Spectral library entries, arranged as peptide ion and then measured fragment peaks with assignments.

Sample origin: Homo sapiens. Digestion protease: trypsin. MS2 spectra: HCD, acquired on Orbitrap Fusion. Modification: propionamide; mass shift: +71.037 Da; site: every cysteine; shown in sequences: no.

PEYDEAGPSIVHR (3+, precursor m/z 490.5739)
102.056 ... 16% "immonium E"
104.054 ... 26%
110.072 ... 43% "immonium H"
115.087 ... 7%
116.071 ... 8%
119.050 ... 9%
120.081 ... 41%
127.087 ... 6%
129.103 ... 54%
130.087 ... 23%
136.076 ... 100% "immonium Y"
143.118 ... 20%
147.113 ... 28%
157.098 ... 7%
171.113 ... 13%
175.120 ... 32% "y(1)"
183.150 ... 9%
199.109 ... 16% "a(2)"
226.119 ... 8% "internal AGP"
227.103 ... 19% "b(2)"
234.145 ... 25%
235.145 ... 14%
244.166 ... 10%
312.180 ... 14% "y(2)"
345.178 ... 22%
354.712 ... 12% "y(6)²⁺"
363.189 ... 9%
411.248 ... 24% "y(3)"
462.256 ... 9%
464.749 ... 12%
505.192 ... 13% "b(4)"
513.281 ... 10%
524.336 ... 9% "y(4)"
550.269 ... 9%
591.783 ... 8%
600.787 ... 8%
611.364 ... 29% "y(5)"
634.236 ... 10% "b(5)"
708.418 ... 11% "y(6)"
765.443 ... 10% "y(7)"
Match confidence: 0.99